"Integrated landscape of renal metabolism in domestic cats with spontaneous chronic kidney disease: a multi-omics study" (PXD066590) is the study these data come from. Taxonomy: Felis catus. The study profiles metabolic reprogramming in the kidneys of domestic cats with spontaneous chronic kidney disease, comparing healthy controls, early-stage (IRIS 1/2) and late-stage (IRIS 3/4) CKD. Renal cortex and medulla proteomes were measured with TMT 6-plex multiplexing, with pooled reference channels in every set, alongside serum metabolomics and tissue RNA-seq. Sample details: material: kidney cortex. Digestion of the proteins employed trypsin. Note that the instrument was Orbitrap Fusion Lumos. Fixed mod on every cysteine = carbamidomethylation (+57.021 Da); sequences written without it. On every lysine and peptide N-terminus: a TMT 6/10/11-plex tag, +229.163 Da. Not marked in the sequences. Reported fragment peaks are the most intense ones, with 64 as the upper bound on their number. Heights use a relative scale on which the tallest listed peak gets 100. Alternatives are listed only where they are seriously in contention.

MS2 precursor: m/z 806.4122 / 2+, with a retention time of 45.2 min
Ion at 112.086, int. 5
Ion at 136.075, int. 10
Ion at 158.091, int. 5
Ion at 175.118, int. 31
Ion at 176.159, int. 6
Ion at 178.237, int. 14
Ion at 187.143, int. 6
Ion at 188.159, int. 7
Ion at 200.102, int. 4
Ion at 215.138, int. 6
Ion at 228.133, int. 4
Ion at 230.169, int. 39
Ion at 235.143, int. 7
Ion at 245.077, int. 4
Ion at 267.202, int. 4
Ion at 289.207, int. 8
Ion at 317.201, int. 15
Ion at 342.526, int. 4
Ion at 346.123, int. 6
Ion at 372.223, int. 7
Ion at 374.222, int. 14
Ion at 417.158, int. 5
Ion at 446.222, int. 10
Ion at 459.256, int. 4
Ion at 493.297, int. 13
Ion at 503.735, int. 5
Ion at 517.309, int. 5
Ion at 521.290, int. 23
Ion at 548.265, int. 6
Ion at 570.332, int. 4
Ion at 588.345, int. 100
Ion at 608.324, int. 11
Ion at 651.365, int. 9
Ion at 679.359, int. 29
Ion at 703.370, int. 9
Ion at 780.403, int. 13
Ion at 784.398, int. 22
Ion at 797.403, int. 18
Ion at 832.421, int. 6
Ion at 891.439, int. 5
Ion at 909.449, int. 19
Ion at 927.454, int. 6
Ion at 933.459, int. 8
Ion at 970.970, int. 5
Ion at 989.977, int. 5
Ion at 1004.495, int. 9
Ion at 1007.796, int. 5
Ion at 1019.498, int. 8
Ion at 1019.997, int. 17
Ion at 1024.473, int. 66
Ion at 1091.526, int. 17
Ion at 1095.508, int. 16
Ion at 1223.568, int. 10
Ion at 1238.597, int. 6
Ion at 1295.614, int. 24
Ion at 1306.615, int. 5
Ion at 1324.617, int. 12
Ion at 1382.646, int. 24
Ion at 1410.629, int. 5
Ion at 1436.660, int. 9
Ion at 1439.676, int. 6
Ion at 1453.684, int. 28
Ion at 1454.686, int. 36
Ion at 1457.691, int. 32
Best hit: SGFSATEDAQTLR
P(correct): 0.99
Mass error: -0.3 ppm | Matched intensity: 67% | Backbone bonds with an ion: 12 of 12 | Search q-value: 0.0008 | Precursor neutral mass: 1610.810 Da | Peptide ends: one end was not made by the enzyme | Residues the ladder does not order: none
Explained peaks: {"112.086": "R-NH3 immonium", "158.091": "y1-NH3", "175.118": "y1", "187.143": "int(TL-CO)", "200.102": "int(AQ)", "215.138": "int(TL)", "230.169": "whole tag", "245.077": "int(ED)", "289.207": "a1", "317.201": "b1", "346.123": "int(TED)", "372.223": "y3-NH3", "374.222": "b2", "417.158": "int(ATED)", "493.297": "a3", "517.309": "y4", "521.290": "b3", "570.332": "y5-H2O", "588.345": "y5", "608.324": "b4", "651.365": "a5", "679.359": "b5", "703.370": "y6", "780.403": "b6", "797.403": "precursor-H2O++", "891.439": "b7-H2O", "909.449": "b7", "933.459": "y8", "1004.495": "y9", "1024.473": "b8", "1091.526": "y10", "1095.508": "b9", "1223.568": "b10", "1238.597": "y11", "1295.614": "y12", "1306.615": "b11-H2O", "1324.617": "b11"}